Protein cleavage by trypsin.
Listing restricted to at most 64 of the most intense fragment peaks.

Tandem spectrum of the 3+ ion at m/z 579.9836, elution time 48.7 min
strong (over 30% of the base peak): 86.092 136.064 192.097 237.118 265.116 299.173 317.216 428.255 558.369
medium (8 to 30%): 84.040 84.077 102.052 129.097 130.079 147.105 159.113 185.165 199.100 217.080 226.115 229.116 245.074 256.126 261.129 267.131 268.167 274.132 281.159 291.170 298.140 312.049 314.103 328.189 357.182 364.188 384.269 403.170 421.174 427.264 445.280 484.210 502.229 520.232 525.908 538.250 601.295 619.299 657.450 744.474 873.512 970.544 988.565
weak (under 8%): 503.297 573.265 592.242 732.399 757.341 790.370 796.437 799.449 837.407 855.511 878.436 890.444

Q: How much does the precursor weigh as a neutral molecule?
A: In daltons, 1736.929, from (m/z − 1.00728) × 3.

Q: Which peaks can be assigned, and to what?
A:
* 317.22 = y3 +GIK
* 159.11 = y3^2
* 445.28 = y4 +Q
* 558.37 = y5 +I
* 657.45 = y6 +V
* 744.47 = y7 +S
* 873.51 = y8 +E
* 988.57 = y9 +D
* 265.12 = b2 +YT
* 538.25 = b5 +SSV
* 427.26 = y4-H2O
* 428.26 = y4-NH3
* 855.51 = y8-H2O
* 970.54 = y9-H2O
* 421.17 = b4-H2O
* 520.23 = b5-H2O
* 619.30 = b6-H2O
* 732.40 = b7-H2O
* 237.12 = a2
* 299.17 = int. IQG
* 328.19 = int. VID

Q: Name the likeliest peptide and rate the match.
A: YTSSVVIDESVIQGIK (99%)

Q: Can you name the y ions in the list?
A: y3, y4, y5, y6, y7, y8 and y9.

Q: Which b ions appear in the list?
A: b2 and b5.

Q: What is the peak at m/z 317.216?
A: m/z 317.216 is y3: the last 3 residues (GIK), charge 1+.